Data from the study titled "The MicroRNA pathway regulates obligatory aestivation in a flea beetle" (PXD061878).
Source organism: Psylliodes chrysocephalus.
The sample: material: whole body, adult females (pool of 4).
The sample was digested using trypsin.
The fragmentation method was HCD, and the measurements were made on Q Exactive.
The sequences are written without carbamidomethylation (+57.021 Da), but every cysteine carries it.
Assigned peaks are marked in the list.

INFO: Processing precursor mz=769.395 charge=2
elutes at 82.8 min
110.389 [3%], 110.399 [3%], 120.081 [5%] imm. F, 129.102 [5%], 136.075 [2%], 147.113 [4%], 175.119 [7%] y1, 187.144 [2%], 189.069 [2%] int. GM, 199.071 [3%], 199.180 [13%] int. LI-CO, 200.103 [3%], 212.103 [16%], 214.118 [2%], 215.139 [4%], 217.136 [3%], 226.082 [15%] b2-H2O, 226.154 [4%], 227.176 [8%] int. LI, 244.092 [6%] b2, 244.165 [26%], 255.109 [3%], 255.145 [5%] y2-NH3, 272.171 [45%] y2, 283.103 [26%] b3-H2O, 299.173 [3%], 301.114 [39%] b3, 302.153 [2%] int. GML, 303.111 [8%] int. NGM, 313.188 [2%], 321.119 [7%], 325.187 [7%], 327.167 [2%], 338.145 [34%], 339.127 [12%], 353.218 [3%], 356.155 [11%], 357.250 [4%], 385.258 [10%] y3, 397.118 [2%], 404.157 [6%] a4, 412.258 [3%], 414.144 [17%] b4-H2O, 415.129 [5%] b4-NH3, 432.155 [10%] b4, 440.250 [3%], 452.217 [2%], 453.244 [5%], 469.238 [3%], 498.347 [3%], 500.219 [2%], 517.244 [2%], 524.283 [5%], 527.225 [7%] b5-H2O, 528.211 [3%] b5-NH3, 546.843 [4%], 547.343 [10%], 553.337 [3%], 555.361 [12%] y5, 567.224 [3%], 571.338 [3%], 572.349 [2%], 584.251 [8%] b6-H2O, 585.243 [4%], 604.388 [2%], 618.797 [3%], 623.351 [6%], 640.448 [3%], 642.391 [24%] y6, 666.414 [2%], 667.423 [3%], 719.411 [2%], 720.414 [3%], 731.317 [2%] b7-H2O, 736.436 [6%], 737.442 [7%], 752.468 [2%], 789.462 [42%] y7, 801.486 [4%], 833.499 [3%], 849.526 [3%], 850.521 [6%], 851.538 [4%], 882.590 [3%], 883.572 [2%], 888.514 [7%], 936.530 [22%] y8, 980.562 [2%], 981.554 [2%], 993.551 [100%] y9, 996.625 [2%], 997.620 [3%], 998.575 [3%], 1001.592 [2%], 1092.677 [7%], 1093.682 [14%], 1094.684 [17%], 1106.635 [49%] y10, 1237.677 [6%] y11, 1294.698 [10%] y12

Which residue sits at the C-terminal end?
R (arginine).

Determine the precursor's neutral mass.
1536.775 Da, the result of (m/z minus 1.00728) times 2.

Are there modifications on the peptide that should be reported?
The answer is no.

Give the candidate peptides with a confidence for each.
ENGMLGFFSGLIPR 99%

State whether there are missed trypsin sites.
Missed cleavages: none.